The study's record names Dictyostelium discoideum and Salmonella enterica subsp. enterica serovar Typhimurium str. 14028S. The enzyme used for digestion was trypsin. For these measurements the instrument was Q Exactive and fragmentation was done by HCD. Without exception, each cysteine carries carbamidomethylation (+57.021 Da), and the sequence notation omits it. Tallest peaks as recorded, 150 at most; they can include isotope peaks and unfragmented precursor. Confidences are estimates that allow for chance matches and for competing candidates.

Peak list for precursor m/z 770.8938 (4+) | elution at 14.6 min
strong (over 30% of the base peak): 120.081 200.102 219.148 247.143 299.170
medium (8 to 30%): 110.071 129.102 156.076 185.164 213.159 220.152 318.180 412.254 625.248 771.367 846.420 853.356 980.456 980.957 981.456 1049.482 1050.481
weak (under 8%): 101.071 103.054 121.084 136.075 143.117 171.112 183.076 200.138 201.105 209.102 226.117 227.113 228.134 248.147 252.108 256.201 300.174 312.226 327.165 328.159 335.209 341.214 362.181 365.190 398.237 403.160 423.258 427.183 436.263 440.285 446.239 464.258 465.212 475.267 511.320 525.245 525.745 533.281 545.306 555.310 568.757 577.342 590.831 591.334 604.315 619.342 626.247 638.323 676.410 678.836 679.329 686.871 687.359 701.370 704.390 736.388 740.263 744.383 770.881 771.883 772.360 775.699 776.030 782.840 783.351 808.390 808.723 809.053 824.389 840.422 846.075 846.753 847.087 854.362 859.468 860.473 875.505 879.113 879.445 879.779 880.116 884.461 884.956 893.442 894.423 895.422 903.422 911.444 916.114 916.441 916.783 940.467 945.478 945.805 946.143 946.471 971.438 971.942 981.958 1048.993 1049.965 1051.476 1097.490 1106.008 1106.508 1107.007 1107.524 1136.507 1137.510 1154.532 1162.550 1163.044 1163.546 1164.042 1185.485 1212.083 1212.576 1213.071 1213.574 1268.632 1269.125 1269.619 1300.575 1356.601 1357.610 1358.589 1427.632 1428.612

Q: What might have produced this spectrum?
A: FVAQVIVLNHPGQIHAGYSPVLDCHTAH
How sure: almost certain
Competing matches: none

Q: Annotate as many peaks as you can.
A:
mz,ion
156.08,y1+
227.11,y2+
328.16,y3+
465.21,y4+
625.25,y5+
853.36,y7+
427.18,y7++
1049.48,y9+
525.25,y9++
1136.51,y10+
568.76,y10++
1356.60,y12+
1427.63,y13+
782.84,y14++
903.42,y16++
980.46,y18++
1048.99,y19++
1106.01,y20++
1162.55,y21++
1212.08,y22++
808.39,y22+++
1268.63,y23++
846.08,y23+++
879.11,y24+++
945.48,y26+++
247.14,b2+
318.18,b3+
446.24,b4+
545.31,b5+
209.10,y2-H2O+
894.42,y16-H2O++
1097.49,y20-NH3++
219.15,a2+
143.12,internal VA-CO
171.11,internal VA
185.16,internal VI-CO
200.10,internal AQ
200.14,internal QV-CO
213.16,internal VI
228.13,internal QV
252.11,internal NH
299.17,internal VAQ
312.23,internal VIV
365.19,internal LNH
398.24,internal VAQV
412.25,internal AQVI
440.29,internal QVIV
464.26,internal VLNH
533.28,internal PGQIH
604.32,internal PGQIHA
101.07,imm(Q)
110.07,imm(H)
120.08,imm(F)
136.08,imm(Y)
121.08,imm(F) iso1
201.11,internal AQ iso1
220.15,a2+ iso1
248.15,b2+ iso1
300.17,internal VAQ iso1
525.75,y9++ iso1
626.25,y5+ iso1
808.72,y22+++ iso1
809.05,y22+++ iso2
854.36,y7+ iso1
879.45,y24+++ iso1
879.78,y24+++ iso2
880.12,y24+++ iso3
945.81,y26+++ iso1
946.14,y26+++ iso2
946.47,y26+++ iso3
980.96,y18++ iso1
981.46,y18++ iso2
981.96,y18++ iso3
1050.48,y9+ iso1
1051.48,y9+ iso2
1106.51,y20++ iso1
1107.01,y20++ iso2
1137.51,y10+ iso1
1163.04,y21++ iso1
1163.55,y21++ iso2
1164.04,y21++ iso3
1212.58,y22++ iso1
1213.07,y22++ iso2
1213.57,y22++ iso3
1269.13,y23++ iso1
1269.62,y23++ iso2
1357.61,y12+ iso1

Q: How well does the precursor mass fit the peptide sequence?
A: +0.3 ppm, based on a calculated m/z of 770.8935.